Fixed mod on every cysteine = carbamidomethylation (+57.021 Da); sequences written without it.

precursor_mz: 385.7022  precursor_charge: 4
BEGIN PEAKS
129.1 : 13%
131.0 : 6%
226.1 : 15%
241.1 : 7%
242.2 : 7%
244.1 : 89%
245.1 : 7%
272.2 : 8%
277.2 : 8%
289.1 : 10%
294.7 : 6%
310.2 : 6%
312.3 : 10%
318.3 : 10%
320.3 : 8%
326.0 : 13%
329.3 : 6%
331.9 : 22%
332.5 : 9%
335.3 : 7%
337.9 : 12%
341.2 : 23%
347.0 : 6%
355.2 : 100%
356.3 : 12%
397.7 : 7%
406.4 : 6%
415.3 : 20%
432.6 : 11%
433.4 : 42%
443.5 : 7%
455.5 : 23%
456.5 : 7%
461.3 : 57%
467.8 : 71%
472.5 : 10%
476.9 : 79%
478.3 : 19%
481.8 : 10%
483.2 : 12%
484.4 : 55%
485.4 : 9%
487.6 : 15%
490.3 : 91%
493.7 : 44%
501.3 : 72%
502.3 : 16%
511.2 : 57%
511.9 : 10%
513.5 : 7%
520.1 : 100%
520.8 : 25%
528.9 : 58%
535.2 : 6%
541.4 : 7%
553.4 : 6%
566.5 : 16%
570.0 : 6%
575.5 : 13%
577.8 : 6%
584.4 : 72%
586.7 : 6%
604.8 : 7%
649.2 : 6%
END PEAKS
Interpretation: ASARPRPESSQEPK (prob. 99%)
PTMs: none
Formula: C63H106N22O23
Calculated monoisotopic mass: 1538.7801 Da
Mass error: -0.3 ppm
Intensity explained: 45%
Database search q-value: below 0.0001
Organism: Mus musculus
Measured neutral mass: 1538.780 Da
Peaks accounted for: y(1)-18 (129.1), a(2) (131.0), y(2)-18 (226.1), y(2) (244.1), b(8)^2 (433.4), y(12)^3 (461.3), b(9)^2 (476.9), b(5) (483.2), y(13)^3 (490.3), y(4) (501.3), y(4) 13C (502.3), b(10)^2 (520.1), b(11)-18^2 (575.5), y(10)^2 (577.8), b(11)^2 (584.4)

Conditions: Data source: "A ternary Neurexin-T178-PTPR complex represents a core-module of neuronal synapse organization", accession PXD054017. Species listed for the study: Mus musculus and Rattus norvegicus. Sample details: material: brain membrane fraction; treatment: affinity purification with anti-NRX1A; method: Orbitrap Elite, CID top10. Protease: trypsin. Fragment m/z values are accurate only to about 0.5.